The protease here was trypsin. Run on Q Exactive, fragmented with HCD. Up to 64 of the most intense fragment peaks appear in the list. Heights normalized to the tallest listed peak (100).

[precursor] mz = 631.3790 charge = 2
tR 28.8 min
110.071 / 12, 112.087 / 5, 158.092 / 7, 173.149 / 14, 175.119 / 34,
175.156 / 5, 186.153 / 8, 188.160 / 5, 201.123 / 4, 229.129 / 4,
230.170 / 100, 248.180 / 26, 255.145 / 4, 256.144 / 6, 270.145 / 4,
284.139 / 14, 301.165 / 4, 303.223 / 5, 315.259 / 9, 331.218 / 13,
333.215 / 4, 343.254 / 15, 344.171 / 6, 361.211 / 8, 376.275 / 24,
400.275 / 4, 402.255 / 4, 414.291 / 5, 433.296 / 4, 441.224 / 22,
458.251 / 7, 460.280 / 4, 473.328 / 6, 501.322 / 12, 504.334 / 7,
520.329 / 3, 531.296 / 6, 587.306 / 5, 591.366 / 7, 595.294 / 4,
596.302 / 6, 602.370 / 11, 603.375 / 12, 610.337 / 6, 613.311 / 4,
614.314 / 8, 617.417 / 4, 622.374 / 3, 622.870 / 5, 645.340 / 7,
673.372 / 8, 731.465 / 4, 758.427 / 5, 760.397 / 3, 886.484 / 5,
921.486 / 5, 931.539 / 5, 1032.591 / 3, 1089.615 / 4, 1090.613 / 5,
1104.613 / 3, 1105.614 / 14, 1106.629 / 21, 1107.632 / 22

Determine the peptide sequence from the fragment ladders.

The uncharged mass of the precursor at m/z 631.3790 (2+) is 1260.743 Da.

The y ions, taken from the C-terminus, build up from water plus a proton (19.018):
y1 376.275: +357.257 = K(+229.16)
y2 504.334: +128.059 = Q
y3 617.417: +113.083 = L/I
y4 731.465: +114.048 = N
y6 931.539: +200.074 = a gap (could be A + E, in either order)
Spacing between the final y ion and MH+: 330.21 = T with the terminal +229.16

b ladder from the N-terminus, baseline proton = 1.007:
b1 331.218: +330.211 = T with the terminal +229.16
b2 402.255: +71.037 = A
b3 531.296: +129.041 = E
b4 645.340: +114.044 = N
b5 758.427: +113.087 = L/I
b6 886.484: +128.057 = Q
Between the last b ion and the whole peptide (MH+ - H2O): 357.26 = K(+229.16)

Sequence matched: [TMT6plex]-TAENLQK[TMT6plex] (theoretical mass 1260.744 Da). The masses do not tell L from I, so that choice is not read from the ladders.

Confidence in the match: 0.99
Annotation:
230.17  whole tag
376.28  y1
331.22  b1
645.34  b4
504.33  y2
531.30  b3
303.22  a1
622.87  precursor-NH3++
931.54  y6
758.43  b5
886.48  b6
402.26  b2
731.47  y4
617.42  y3
622.37  precursor-H2O++